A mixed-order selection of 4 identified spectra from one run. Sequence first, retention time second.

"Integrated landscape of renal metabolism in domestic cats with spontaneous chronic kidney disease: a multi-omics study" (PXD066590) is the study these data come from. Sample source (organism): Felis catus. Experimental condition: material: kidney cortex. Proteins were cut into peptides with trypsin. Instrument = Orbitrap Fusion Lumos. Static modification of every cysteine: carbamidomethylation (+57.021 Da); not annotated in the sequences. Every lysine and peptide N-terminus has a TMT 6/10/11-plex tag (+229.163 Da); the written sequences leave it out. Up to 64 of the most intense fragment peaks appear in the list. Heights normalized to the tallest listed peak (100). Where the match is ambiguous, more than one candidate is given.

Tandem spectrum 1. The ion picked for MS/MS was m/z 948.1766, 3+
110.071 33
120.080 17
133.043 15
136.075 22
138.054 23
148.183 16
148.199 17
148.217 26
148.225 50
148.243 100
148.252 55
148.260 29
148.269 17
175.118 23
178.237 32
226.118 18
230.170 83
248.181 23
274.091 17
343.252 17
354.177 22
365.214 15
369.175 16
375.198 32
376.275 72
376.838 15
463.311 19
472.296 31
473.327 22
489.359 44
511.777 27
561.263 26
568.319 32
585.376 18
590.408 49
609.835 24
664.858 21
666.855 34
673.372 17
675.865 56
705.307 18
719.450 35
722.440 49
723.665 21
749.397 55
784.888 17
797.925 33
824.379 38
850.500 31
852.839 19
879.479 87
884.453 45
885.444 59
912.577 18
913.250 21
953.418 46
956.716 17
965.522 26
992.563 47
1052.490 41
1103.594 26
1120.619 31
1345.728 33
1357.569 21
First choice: LELHQN(deam)GLTNFPQQLCETLK
Reliability: secure
Marked peaks: 879.479 = y5, 230.170 = tag ion, 376.275 = y1, 675.865 = b10++, 749.397 = b11++, 722.440 = b4, 590.408 = y3, 992.563 = y6, 489.359 = y2, 719.450 = y4, 666.855 = b10-H2O++, 797.925 = b12++, 1345.728 = y9, 110.071 = imm(H), 568.319 = b8++, 1120.619 = y7, 472.296 = b2, 850.500 = b5, 511.777 = b7++, 1103.594 = y7-NH3, 965.522 = b6, 609.835 = b9-H2O++, 354.177 = int PQQ, 664.858 = y9-NH3++, 585.376 = b3, 226.118 = int PQ, 673.372 = y9++, 343.252 = b1, 120.080 = imm(F), 133.043 = imm(C(cam))
RT: 141.9 min

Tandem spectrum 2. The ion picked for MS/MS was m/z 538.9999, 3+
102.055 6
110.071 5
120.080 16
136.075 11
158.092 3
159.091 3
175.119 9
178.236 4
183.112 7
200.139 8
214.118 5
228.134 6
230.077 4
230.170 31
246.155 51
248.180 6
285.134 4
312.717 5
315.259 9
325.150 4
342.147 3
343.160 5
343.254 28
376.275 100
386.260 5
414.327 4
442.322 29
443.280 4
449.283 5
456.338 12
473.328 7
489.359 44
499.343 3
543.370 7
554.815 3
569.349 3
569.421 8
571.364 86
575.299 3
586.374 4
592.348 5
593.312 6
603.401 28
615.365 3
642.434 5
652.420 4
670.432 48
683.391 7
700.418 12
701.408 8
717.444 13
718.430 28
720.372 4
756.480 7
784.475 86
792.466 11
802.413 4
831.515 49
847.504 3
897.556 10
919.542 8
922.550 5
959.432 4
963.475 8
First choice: LVEVNLN(deam)NIK
Reliability: secure
Marked peaks: 376.275 = y1, 784.475 = b5, 571.364 = b3, 831.515 = y5, 670.432 = b4, 489.359 = y2, 230.170 = tag ion, 442.322 = b2, 343.254 = b1, 718.430 = y4, 603.401 = y3, 700.418 = y4-H2O, 897.556 = b6, 315.259 = a1, 200.139 = int NL-CO, 701.408 = y4-NH3, 543.370 = a3, 756.480 = a5, 228.134 = int NL, 102.055 = imm(E), 214.118 = int VN, 343.160 = int EVN, 642.434 = a4, 325.150 = int EVN-H2O, 586.374 = y3-NH3, 652.420 = b4-H2O, 414.327 = a2, 230.077 = int N(deam)N
RT: 122.6 min

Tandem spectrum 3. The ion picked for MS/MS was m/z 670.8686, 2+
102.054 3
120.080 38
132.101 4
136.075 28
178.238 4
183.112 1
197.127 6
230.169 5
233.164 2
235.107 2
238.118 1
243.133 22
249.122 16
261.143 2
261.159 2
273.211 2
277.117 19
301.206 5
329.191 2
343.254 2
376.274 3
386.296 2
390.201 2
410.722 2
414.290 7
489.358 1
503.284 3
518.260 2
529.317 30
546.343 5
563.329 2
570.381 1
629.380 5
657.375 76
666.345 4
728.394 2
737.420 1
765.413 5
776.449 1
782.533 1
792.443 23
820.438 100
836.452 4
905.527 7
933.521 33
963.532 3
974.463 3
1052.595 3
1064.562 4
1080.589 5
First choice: AIDQYIFEL
Reliability: secure
Marked peaks: 820.438 = b5, 657.375 = b4, 120.080 = imm(F), 933.521 = b6, 529.317 = b3, 136.075 = imm(Y), 792.443 = a5, 243.133 = y2-H2O, 277.117 = int FE, 249.122 = int FE-CO, 905.527 = a6, 414.290 = b2, 629.380 = a4, 230.169 = tag ion, 1080.589 = b7, 301.206 = b1, 132.101 = y1, 666.345 = y5-H2O, 503.284 = y4-H2O, 1052.595 = a7, 102.054 = imm(E), 261.159 = int IF, 233.164 = int IF-CO, 261.143 = y2, 273.211 = a1, 390.201 = y3-H2O, 386.296 = a2
RT: 160.7 min

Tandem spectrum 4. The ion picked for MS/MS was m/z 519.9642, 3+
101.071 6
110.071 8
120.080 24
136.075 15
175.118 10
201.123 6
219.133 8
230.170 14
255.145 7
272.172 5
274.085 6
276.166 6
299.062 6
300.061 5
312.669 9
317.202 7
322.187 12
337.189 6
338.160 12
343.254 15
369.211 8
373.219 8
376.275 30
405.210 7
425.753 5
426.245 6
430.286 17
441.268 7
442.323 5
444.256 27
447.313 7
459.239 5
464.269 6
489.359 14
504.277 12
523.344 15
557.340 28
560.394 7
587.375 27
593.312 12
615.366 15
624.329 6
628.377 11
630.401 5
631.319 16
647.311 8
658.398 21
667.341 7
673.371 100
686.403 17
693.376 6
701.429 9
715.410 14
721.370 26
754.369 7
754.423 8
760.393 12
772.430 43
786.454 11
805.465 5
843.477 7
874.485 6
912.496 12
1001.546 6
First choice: SLQDIGSALATPR
Reliability: secure
Marked peaks: 673.371 = b4, 772.430 = y8, 557.340 = y5, 444.256 = y4, 430.286 = b2, 715.410 = y7, 230.170 = tag ion, 912.496 = b7-H2O, 786.454 = b5, 628.377 = y6, 175.118 = y1, 373.219 = y3, 754.423 = y8-H2O, 255.145 = y2-NH3, 843.477 = b6, 317.202 = b1, 101.071 = imm(Q), 1001.546 = b8, 426.245 = y4-H2O, 272.172 = y2
RT: 112.1 min